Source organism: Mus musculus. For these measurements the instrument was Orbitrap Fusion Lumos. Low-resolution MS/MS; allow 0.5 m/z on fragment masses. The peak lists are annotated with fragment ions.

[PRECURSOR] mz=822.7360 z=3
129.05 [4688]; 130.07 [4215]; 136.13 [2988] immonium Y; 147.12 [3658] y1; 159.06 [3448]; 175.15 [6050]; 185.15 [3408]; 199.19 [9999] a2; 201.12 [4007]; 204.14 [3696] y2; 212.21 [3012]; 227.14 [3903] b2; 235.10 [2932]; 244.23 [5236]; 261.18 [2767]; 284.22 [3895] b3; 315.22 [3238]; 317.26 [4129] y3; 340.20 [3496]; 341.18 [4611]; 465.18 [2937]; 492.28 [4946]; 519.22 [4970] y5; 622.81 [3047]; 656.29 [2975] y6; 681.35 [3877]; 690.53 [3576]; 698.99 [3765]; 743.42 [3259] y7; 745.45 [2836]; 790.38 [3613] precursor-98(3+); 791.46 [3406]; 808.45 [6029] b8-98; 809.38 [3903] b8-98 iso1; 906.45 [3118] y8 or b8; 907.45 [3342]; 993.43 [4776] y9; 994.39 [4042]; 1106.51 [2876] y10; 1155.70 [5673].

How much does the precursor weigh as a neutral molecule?
2465.186 Da, obtained as 3 × (m/z − 1.00728).

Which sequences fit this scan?
LLGLRGES[+79.9663]PELDLSYSHSDLGK - very strong